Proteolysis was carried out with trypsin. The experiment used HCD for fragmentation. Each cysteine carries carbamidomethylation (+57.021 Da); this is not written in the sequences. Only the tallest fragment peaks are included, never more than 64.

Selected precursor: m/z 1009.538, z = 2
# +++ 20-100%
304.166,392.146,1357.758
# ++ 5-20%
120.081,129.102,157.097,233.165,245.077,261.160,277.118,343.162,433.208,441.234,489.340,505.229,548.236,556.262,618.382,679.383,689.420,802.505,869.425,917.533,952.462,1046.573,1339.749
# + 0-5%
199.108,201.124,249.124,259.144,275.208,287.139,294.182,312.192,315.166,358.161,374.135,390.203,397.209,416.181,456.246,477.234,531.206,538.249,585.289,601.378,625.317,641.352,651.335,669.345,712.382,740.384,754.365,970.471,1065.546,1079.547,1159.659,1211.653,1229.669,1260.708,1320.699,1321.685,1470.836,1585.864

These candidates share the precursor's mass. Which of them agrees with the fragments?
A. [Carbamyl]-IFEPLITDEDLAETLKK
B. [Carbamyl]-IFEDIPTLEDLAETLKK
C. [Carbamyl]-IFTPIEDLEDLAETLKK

Option B, [Carbamyl]-IFEDIPTLEDLAETLKK. In terms of matched b and y ions, the counts are 11 for A, 17 for B and 10 for C.

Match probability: 0.99
Assigned peaks:
y2 275.208
y4 489.340
y5 618.382
y6 689.420
y7 802.505
y8 917.533
y9 1046.573
y10 1159.659
y11 1260.708
y12 1357.758
y12 2+ 679.383
y13 1470.836
y14 1585.864
b1 157.097
b2 304.166
b3 433.208
b4 548.236
y12-H2O 1339.749
a1 129.102
int(PT) 199.108
int(ED) 245.077
int(FE-CO) 249.124
int(FE) 277.118
int(IPT-H2O) 294.182
int(IPT) 312.192
int(EDI) 358.161
int(FED-H2O) 374.135
int(FED) 392.146
int(PTLE) 441.234
int(FEDI) 505.229
int(PTLED) 556.262
int(PTLEDL) 669.345
imm F 120.081